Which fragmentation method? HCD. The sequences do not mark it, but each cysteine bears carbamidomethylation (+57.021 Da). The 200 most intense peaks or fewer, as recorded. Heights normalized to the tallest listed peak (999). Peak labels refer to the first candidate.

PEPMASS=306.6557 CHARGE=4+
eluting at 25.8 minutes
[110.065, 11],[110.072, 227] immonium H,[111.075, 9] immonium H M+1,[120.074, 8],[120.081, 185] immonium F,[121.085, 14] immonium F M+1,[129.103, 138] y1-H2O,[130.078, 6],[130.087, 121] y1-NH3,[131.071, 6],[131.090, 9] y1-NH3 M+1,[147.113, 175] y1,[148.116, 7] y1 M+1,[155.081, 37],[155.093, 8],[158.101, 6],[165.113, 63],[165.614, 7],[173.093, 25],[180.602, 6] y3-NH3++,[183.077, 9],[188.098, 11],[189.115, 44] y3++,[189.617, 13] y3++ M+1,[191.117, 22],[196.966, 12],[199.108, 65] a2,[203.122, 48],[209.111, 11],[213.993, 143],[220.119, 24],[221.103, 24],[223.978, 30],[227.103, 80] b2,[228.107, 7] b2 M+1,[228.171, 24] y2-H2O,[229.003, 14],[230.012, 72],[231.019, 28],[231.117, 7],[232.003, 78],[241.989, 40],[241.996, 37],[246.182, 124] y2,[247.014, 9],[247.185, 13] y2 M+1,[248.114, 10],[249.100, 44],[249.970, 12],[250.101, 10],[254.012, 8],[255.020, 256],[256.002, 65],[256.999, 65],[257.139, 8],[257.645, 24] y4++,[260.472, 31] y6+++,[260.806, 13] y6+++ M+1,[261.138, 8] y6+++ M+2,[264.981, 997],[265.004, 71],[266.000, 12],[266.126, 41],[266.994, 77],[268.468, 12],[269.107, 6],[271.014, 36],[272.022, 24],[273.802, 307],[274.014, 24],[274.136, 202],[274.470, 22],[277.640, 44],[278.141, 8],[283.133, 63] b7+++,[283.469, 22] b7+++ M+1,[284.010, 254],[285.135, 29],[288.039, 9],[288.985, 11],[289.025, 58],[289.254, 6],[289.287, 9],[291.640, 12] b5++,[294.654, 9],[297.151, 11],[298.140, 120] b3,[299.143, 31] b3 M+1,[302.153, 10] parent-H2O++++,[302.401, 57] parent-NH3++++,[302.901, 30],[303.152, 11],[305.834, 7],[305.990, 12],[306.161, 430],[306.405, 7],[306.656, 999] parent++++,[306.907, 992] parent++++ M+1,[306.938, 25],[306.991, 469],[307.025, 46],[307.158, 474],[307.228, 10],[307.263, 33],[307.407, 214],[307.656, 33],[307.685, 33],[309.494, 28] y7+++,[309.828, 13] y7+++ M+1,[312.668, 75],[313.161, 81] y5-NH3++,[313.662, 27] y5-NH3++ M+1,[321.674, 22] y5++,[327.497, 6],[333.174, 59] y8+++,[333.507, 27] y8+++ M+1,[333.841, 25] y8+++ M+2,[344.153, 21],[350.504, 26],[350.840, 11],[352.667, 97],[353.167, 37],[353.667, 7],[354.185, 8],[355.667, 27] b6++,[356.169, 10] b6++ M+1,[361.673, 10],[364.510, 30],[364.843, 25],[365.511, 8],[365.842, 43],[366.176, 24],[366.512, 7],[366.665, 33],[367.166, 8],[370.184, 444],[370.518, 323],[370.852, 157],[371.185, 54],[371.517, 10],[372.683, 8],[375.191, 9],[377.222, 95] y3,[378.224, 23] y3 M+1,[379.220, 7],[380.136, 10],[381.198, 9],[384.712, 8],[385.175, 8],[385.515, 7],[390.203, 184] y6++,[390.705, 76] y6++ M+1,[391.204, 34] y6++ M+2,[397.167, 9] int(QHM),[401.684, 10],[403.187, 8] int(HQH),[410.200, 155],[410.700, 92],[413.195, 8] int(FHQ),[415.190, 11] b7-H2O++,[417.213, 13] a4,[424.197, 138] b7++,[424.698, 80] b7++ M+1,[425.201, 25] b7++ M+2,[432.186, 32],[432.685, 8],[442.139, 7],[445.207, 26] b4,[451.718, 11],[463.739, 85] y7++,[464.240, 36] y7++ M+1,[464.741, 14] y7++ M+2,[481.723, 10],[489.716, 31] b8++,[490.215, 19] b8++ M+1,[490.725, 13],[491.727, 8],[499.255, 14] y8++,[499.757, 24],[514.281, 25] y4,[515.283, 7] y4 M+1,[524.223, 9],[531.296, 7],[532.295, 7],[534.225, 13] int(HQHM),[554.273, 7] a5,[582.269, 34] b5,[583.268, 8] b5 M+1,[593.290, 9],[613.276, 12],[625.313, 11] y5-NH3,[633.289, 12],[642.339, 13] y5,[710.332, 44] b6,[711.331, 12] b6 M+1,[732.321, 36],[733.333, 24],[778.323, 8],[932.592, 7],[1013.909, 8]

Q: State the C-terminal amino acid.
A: K (lysine).

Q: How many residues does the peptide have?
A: Its length is 10 residues.

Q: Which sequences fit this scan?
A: PEAFHQHMVK
Match confidence: 99%

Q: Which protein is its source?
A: NBAS subunit of NRZ tethering complex (NBAS, A2RRP1), residues 1736 to 1745.

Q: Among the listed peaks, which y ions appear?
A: y1, y2, y3, y4, y5, y6, y7 and y8.

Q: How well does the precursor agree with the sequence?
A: The calculated m/z comes out at 306.6552, for an error of +1.6 ppm.

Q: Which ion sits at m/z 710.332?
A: m/z: 710.332 | Ion: b6 | Description: the first 6 residues (PEAFHQ), charge 1+